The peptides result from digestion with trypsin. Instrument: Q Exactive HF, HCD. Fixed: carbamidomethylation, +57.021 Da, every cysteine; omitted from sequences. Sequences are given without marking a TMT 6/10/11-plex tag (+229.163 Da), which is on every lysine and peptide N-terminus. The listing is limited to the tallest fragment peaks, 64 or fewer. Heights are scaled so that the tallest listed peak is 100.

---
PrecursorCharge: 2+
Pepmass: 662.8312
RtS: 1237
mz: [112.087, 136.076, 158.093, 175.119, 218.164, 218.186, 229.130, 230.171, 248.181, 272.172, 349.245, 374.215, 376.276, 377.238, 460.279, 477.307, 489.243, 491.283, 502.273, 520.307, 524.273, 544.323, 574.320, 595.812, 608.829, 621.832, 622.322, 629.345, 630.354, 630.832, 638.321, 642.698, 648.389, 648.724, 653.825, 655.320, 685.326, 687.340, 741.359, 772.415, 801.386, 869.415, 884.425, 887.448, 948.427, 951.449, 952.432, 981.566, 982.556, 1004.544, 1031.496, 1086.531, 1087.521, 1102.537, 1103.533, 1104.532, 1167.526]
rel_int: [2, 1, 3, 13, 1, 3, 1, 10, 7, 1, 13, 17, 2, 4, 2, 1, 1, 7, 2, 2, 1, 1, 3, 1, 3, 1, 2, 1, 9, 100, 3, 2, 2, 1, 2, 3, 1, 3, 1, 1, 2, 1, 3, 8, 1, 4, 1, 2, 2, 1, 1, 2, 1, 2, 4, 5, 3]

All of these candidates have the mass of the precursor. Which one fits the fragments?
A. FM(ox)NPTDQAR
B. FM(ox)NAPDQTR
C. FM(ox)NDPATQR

Choice A (FM(ox)NPTDQAR). The counts of b and y ions that match are 10 for A, 7 for B and 7 for C.

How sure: 99%
Fragment annotation: 112.087: Imm-R-NH3, 158.093: y1-NH3, 175.119: y1, 229.130: y2-NH3, 230.171: intact tag, 349.245: a1, 374.215: y3, 377.238: b1, 460.279: b2-CH4SO, 489.243: y4, 524.273: b2, 574.320: b3-CH4SO, 630.832: precursor-CH4SO++, 638.321: b3, 653.825: precursor-H2O++, 687.340: y6, 772.415: b5-CH4SO, 801.386: y7, 884.425: y8-CH4SO, 887.448: b6-CH4SO, 948.427: y8, 951.449: b6